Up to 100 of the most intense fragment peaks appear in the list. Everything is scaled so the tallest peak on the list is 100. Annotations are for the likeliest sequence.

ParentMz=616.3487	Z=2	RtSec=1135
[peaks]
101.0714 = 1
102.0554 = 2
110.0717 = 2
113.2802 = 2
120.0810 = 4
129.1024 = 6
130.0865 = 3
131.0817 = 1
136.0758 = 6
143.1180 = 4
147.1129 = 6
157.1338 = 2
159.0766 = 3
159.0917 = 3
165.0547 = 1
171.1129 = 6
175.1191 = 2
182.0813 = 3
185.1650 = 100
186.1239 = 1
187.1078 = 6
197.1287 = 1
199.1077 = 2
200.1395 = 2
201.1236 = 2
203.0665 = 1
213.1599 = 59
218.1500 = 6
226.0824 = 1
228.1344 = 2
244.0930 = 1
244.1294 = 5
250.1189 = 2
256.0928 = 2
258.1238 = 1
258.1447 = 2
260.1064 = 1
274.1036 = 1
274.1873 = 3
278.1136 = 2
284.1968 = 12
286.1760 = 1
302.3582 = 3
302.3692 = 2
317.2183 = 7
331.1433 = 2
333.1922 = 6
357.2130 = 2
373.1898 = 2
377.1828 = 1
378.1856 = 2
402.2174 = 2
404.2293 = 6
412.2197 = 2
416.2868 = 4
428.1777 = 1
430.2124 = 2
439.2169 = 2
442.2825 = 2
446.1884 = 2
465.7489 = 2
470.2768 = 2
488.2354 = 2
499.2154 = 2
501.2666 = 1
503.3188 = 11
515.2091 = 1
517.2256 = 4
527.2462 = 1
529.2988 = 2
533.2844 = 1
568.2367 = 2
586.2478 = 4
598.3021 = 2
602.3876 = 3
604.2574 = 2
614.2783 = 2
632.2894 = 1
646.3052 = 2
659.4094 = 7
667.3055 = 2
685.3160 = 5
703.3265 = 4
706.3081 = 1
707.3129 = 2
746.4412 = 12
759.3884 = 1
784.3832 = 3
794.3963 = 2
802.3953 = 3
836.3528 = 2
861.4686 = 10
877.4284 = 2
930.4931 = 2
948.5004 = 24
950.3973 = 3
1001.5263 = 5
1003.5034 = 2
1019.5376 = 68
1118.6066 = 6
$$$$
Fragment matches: y1-H2O = 129.1024 | y1-NH3 = 130.0865 | AS-CO internal = 131.0817 | VA-CO internal = 143.1180 | y1 = 147.1129 | AS internal = 159.0766 | VA internal = 171.1129 | a2 = 185.1650 | VS internal = 187.1078 | y2-H2O = 200.1395 | y2-NH3 = 201.1236 | SD internal = 203.0665 | b2 = 213.1599 | y2 = 218.1500 | SGV internal = 244.1294 | ASD-H2O internal = 256.0928 | VAS internal = 258.1447 | ASD internal = 274.1036 | b3 = 284.1968 | VSV internal = 286.1760 | y3 = 317.2183 | SVVA internal = 357.2130 | y4 = 416.2868 | y10-H2O²⁺ = 465.7489 | y11-H2O²⁺ = 501.2666 | y5 = 503.3188 | y6 = 602.3876 | y7 = 659.4094 | y8 = 746.4412 | y9 = 861.4686 | y10-H2O = 930.4931 | y10 = 948.5004 | y11-H2O = 1001.5263 | y11 = 1019.5376 | y12 = 1118.6066
Putative IDs:
- IVASDSGVSVVAK (secure)
Mods: none
Molecular formula: C53H94N14O19
Calculated mass: 1230.6820 Da
Explained intensity: 73%
Bond coverage: 12 of 12
Protein's organism: Legionella pneumophila

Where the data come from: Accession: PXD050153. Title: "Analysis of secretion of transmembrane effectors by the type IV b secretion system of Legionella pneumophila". This one is from Legionella pneumophila. Digestion: trypsin. Note that the data were acquired on Q Exactive with HCD fragmentation.